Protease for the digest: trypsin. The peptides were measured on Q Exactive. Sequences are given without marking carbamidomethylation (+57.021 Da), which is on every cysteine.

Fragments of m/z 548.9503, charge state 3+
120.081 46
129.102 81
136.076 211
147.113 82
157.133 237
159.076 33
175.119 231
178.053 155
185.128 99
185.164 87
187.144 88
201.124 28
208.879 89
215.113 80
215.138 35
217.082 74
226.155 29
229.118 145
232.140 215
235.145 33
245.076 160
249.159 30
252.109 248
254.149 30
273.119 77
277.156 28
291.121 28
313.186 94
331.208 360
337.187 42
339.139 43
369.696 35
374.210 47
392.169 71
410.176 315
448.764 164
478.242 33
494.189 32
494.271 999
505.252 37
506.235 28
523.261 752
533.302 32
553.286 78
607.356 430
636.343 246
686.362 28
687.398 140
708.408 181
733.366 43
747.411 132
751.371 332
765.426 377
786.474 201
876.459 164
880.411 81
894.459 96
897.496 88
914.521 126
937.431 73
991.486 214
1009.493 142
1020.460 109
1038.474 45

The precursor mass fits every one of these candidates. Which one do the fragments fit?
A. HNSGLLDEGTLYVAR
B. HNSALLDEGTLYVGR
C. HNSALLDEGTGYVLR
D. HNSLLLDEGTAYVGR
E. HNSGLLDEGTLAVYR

Answer: B, HNSALLDEGTLYVGR. How many b and y ions does each candidate match? 3 for A, 19 for B, 16 for C, 6 for D and 3 for E.

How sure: 0.99
Marked peaks: imm Y at 136.076 | AL-CO internal at 157.133 | SA internal at 159.076 | y1 at 175.119 | AL internal at 185.128 | TL-CO internal at 187.144 | LD-CO internal at 201.124 | y2-NH3 at 215.113 | TL internal at 215.138 | DE-CO internal at 217.082 | LD internal at 229.118 | y2 at 232.140 | DE internal at 245.076 | LY-CO internal at 249.159 | b2 at 252.109 | NSA internal at 273.119 | LY internal at 277.156 | y3 at 331.208 | b3 at 339.139 | y7-H2O++ at 374.210 | b4-H2O at 392.169 | b4 at 410.176 | y4 at 494.271 | y9++ at 505.252 | b5-NH3 at 506.235 | b5 at 523.261 | y10-NH3++ at 553.286 | y5 at 607.356 | b6 at 636.343 | y6 at 708.408 | b7-H2O at 733.366 | y7-H2O at 747.411 | b7 at 751.371 | y7 at 765.426 | y8-H2O at 876.459 | b8 at 880.411 | y8 at 894.459 | b9 at 937.431 | y9-H2O at 991.486 | y9 at 1009.493 | b10-H2O at 1020.460 | b10 at 1038.474